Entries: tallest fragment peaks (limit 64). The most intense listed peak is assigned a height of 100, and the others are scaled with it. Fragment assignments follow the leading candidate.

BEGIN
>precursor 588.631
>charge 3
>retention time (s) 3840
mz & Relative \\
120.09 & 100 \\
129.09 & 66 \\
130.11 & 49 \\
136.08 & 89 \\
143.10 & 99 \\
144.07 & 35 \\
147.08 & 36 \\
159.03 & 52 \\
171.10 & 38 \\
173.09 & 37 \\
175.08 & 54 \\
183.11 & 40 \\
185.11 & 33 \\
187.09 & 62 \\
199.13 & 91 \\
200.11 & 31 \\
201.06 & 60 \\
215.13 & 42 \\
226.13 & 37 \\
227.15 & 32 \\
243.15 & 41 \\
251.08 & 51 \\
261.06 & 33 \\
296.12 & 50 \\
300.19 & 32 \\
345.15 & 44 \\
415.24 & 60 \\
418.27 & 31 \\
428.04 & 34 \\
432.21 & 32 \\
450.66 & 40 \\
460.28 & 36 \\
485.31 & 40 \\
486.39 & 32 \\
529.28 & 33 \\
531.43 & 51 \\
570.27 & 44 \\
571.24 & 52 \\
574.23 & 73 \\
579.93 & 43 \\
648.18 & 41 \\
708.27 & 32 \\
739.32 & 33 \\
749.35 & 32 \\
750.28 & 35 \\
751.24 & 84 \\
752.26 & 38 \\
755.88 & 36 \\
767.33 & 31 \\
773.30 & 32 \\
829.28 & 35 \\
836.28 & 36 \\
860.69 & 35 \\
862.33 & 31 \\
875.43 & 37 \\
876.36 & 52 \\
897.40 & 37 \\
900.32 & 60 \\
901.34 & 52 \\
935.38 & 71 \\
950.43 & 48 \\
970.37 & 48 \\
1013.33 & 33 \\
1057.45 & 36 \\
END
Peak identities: 175.08 is y1, 345.15 is y3, 460.28 is y4, 751.24 is y7, 935.38 is y9, 829.28 is b6, 415.24 is b6++, 900.32 is b7, 450.66 is b7++, 136.08 is imm. Y, 752.26 is y7 M+1
Rank 1: (cam)-M(ox)REPLEALYGADGLR (prob. 0.25) or M(ox)REPLE(cam)ALYGADGLR (prob. 0.20) or M(ox)RE(cam)PLEALYGADGLR (prob. 0.20)
The site of the modification is ambiguous.
Precursor neutral mass: 1762.871 Da

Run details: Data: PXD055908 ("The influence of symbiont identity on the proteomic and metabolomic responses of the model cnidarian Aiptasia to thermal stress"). This one is from Exaiptasia diaphana. Experimental condition: material: host tissue fraction (symbionts removed). Protein cleavage by trypsin. MS2 spectra: HCD, acquired on Orbitrap Fusion Lumos. Fragments were measured at unit resolution, so match them within 0.5 m/z.